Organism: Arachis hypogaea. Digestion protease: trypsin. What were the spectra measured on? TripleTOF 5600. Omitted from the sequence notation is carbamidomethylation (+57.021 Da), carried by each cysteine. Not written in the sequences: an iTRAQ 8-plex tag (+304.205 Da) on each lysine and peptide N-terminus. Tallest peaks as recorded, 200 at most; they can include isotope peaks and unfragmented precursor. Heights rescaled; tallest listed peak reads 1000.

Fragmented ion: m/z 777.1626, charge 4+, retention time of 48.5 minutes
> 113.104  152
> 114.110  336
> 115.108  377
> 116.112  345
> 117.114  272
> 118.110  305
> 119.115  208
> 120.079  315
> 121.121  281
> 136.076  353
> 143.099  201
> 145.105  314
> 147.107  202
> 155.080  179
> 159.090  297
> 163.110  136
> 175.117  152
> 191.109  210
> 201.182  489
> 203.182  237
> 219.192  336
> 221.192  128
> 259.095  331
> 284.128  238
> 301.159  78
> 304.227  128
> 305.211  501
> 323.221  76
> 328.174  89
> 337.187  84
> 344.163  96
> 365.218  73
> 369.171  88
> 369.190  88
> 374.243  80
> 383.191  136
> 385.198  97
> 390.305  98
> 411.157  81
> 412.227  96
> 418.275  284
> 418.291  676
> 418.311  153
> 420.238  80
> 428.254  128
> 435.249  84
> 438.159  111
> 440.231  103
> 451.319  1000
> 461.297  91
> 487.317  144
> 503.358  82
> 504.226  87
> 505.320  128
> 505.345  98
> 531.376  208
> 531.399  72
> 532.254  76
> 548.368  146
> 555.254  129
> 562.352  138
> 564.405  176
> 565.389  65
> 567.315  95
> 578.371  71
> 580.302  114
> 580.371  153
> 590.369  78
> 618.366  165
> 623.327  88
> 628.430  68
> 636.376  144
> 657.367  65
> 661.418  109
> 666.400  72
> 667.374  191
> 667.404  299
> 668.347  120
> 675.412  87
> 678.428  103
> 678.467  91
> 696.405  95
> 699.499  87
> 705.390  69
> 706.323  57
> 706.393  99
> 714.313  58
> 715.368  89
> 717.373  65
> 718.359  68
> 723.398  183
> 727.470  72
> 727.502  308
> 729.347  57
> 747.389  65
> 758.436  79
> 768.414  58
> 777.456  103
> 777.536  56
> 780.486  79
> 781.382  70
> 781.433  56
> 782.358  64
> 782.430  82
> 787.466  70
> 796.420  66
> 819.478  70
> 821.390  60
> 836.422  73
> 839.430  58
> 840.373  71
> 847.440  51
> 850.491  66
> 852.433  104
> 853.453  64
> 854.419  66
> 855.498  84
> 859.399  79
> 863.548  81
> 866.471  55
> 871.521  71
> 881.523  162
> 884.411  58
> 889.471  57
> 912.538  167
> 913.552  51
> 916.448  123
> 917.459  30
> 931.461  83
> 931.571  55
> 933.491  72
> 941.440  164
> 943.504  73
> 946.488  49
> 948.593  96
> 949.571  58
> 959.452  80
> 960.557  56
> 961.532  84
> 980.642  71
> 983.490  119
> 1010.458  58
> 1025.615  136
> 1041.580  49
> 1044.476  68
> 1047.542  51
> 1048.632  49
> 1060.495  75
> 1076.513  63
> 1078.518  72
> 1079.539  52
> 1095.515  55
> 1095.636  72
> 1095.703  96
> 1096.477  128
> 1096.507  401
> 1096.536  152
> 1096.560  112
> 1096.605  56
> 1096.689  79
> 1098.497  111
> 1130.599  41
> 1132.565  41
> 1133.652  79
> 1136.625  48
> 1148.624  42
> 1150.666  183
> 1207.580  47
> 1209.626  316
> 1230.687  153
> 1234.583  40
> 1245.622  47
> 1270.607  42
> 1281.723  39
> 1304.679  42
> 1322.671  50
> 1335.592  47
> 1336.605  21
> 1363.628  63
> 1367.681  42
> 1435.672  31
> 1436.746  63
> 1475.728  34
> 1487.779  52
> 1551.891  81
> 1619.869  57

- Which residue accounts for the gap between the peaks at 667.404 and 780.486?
  They sit 113.082 apart, and that matches leucine or isoleucine (L/I) (residue mass 113.084).

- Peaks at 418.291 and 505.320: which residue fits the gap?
  Delta = 87.029; match: serine (S) (residue mass 87.032).

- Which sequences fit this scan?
  1) ISMSEEDLLNGPGEVYSVTLSEK: 0.90

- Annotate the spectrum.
  reporter ion: 113.104
reporter ion: 114.110
reporter ion: 115.108
reporter ion: 116.112
reporter ion: 117.114
reporter ion: 118.110
reporter ion: 119.115
reporter ion: 121.121
Y immonium: 136.076
tag ion: 305.211
int. PGEV: 383.191
a1: 390.305
b1: 418.291
y1: 451.319
b2-H2O: 487.317
b2: 505.320
y2-H2O: 562.352
y2: 580.371
b3-H2O: 618.366
b3: 636.376
y3: 667.404
b4-H2O: 705.390
b4: 723.398
y4: 780.486
b5: 852.433
y5: 881.523
b7-H2O: 1078.518
b7: 1096.507
y8: 1230.687
b9-H2O: 1304.679
b9: 1322.671
b10: 1436.746
b11-H2O: 1475.728

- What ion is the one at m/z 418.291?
  mz=418.291; ion=b1; description=the first residue (I), charge 1+

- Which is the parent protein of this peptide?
  Plastocyanin (Ahy_A08g037709, A0A445BRM4), residues 126 to 148 (shared; other genes: 1).